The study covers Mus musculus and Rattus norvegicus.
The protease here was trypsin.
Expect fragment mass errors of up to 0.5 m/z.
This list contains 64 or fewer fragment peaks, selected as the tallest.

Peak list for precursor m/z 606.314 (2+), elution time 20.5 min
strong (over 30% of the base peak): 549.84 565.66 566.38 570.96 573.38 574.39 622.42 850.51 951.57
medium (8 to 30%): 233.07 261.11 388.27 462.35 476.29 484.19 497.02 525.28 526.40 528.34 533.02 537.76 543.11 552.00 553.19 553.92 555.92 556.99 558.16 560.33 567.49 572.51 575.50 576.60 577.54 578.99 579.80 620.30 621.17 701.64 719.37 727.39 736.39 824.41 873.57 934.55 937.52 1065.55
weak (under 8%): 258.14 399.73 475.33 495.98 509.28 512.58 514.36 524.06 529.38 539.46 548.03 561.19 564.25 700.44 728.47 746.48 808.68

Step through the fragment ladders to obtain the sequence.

The precursor ion at m/z 606.314 carries charge 2+, so its neutral mass is 1210.613 Da.

y series | from C-terminus | start H2O + H+ (19.018):
y ion 388.27: +369.25 = unidentified residues
y ion 525.28: +137.01 = H
y ion 622.42: +97.14 = P
y ion 736.39: +113.97 = N
y ion 850.51: +114.12 = N
y ion 951.57: +101.06 = T
Last y ion to MH+: 260.05 = a gap that may be E + M, or F + L/I, or L/I + M(+15.99), or P + Y (this step gives no order)

b series (read from the N-terminus; start 1.007, a proton):
b2 261.11: +260.10 = a gap that may be E + M, or F + L/I, or L/I + M(+15.99), or P + Y (this step gives no order)
b4 476.29: +215.18 = a gap that may be K/Q + S, or N + T (this step gives no order)
b ion 824.41: +348.12 = unidentified residues
b ion 937.52: +113.11 = L/I
b ion 1065.55: +128.03 = K/Q
Gap from the last b ion to MH+ - H2O: 128.06 = K/Q

So far the sequence reads [260.10]TNNPHL(K/Q)(K/Q), with masses in place of the unread parts. L = Leu or Ile.

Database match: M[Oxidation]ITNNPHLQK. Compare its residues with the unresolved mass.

- M[Oxidation]I: calculated 260.119, observed 260.10
Whole peptide: calculated 1210.613 Da, measured 1210.613.

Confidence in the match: 0.99
Annotation: 951.57 -> y8; 622.42 -> y5; 850.51 -> y7; 736.39 -> y6; 476.29 -> b4; 525.28 -> y4; 388.27 -> y3; 937.52 -> b8; 1065.55 -> b9; 261.11 -> b2; 824.41 -> b7; 533.02 -> y9 2+; 934.55 -> y8-NH3; 719.37 -> y6-NH3; 258.14 -> y2-NH3